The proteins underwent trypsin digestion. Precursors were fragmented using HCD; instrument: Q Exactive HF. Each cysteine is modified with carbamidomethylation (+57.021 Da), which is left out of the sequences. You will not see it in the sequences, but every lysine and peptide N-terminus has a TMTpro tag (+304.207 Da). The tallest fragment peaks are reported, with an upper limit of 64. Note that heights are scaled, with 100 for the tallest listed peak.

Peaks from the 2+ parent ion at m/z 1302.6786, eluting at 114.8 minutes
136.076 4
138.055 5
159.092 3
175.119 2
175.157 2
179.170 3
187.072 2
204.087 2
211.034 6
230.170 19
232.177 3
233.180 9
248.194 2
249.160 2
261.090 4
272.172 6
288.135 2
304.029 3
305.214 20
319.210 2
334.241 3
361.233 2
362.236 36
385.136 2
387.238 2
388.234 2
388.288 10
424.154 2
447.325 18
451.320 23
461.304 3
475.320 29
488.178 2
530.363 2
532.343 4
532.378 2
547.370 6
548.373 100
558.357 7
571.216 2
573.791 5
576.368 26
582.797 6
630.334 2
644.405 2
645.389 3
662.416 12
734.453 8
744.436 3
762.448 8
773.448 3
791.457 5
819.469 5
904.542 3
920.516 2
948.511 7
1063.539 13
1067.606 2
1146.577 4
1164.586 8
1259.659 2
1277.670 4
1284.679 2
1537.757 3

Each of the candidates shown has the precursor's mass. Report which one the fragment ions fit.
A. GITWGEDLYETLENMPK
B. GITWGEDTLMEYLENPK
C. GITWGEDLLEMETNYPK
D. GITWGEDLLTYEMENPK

B; GITWGEDTLMEYLENPK.

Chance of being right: 99%
Fragment ions:
m/z 136.076: Imm-Y
m/z 159.092: Imm-W
m/z 187.072: internal GE
m/z 261.090: internal ME
m/z 288.135: internal TW
m/z 305.214: tag ion
m/z 334.241: a1
m/z 362.236: b1
m/z 424.154: internal MEY
m/z 447.325: a2
m/z 451.320: y1
m/z 475.320: b2
m/z 488.178: internal WGED
m/z 530.363: y2-H2O
m/z 548.373: y2
m/z 558.357: b3-H2O
m/z 576.368: b3
m/z 644.405: y3-H2O
m/z 645.389: y3-NH3
m/z 662.416: y3
m/z 734.453: a4
m/z 744.436: b4-H2O
m/z 762.448: b4
m/z 773.448: y4-H2O
m/z 791.457: y4
m/z 819.469: b5
m/z 904.542: y5
m/z 920.516: a6
m/z 948.511: b6
m/z 1063.539: b7
m/z 1067.606: y6
m/z 1146.577: b8-H2O
m/z 1164.586: b8
m/z 1259.659: b9-H2O
m/z 1277.670: b9
m/z 1537.757: b11